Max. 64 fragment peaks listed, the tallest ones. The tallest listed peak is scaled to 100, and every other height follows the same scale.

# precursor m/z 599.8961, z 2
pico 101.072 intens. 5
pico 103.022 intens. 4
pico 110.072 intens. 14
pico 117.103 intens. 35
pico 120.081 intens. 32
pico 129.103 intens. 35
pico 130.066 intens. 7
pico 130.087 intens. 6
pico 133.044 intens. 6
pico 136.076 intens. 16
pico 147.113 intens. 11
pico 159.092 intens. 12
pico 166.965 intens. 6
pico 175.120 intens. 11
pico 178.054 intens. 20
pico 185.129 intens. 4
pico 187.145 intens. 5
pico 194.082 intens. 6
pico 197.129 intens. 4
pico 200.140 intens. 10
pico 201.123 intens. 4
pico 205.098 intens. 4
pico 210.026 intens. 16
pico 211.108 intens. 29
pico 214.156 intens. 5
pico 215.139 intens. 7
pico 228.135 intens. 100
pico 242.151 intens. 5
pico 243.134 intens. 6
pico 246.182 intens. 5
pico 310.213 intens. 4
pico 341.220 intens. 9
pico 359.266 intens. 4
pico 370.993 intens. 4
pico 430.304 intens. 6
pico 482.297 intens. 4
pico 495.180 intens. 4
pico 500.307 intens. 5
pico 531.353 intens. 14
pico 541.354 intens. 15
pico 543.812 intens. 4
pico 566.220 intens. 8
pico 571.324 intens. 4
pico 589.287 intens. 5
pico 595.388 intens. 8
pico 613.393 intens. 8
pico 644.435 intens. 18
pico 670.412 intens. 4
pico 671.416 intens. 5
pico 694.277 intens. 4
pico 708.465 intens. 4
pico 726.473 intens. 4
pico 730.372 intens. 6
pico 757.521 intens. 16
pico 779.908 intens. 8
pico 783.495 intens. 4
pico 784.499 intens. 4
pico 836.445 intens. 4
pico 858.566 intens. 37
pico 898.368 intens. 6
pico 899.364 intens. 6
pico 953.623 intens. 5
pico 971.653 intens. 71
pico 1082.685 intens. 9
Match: VQLTLLTAIVK (confidence 99%)
Modified residues: none
Elemental formula: C56H103N13O15
Calculated mass: 1197.7697 Da
Error: +6.7 ppm
Bonds covered: 9 of 10
Source protein: AP-2 complex subunit beta (AP2B1, P63010)
Residues: 480-490
Observed mass: 1197.778 Da
Stretches of unproven order: V1-Q2
Annotation:
pico 101.072 intens. 5 = imm Q
pico 103.022 intens. 4 = none
pico 110.072 intens. 14 = none
pico 117.103 intens. 35 = none
pico 120.081 intens. 32 = none
pico 129.103 intens. 35 = y1-18
pico 130.066 intens. 7 = none
pico 130.087 intens. 6 = y1-17
pico 133.044 intens. 6 = none
pico 136.076 intens. 16 = none
pico 147.113 intens. 11 = y1
pico 159.092 intens. 12 = none
pico 166.965 intens. 6 = none
pico 175.120 intens. 11 = none
pico 178.054 intens. 20 = none
pico 185.129 intens. 4 = internal-AI
pico 187.145 intens. 5 = internal-LT-28
pico 194.082 intens. 6 = none
pico 197.129 intens. 4 = internal-LT-18
pico 200.140 intens. 10 = a2
pico 201.123 intens. 4 = none
pico 205.098 intens. 4 = none
pico 210.026 intens. 16 = none
pico 211.108 intens. 29 = b2-17
pico 214.156 intens. 5 = internal-QL-28
pico 215.139 intens. 7 = internal-LT
pico 228.135 intens. 100 = b2
pico 242.151 intens. 5 = internal-QL
pico 243.134 intens. 6 = none
pico 246.182 intens. 5 = y2
pico 310.213 intens. 4 = none
pico 341.220 intens. 9 = b3
pico 359.266 intens. 4 = y3
pico 370.993 intens. 4 = none
pico 430.304 intens. 6 = y4
pico 482.297 intens. 4 = none
pico 495.180 intens. 4 = none
pico 500.307 intens. 5 = none
pico 531.353 intens. 14 = y5
pico 541.354 intens. 15 = y10-18^2
pico 543.812 intens. 4 = none
pico 566.220 intens. 8 = none
pico 571.324 intens. 4 = none
pico 589.287 intens. 5 = none
pico 595.388 intens. 8 = none
pico 613.393 intens. 8 = none
pico 644.435 intens. 18 = y6
pico 670.412 intens. 4 = none
pico 671.416 intens. 5 = none
pico 694.277 intens. 4 = none
pico 708.465 intens. 4 = none
pico 726.473 intens. 4 = none
pico 730.372 intens. 6 = none
pico 757.521 intens. 16 = y7
pico 779.908 intens. 8 = none
pico 783.495 intens. 4 = none
pico 784.499 intens. 4 = none
pico 836.445 intens. 4 = none
pico 858.566 intens. 37 = y8
pico 898.368 intens. 6 = none
pico 899.364 intens. 6 = none
pico 953.623 intens. 5 = none
pico 971.653 intens. 71 = y9
pico 1082.685 intens. 9 = y10-17

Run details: The sample was taken from Homo sapiens. Sample details: strain: HUVEC; material: endothelial cell lysate immunoprecipitate; treatment: VEGF; time: 60 min; method: nanoLC-MS/MS Q Exactive, label-free DDA. The method of fragmentation was HCD.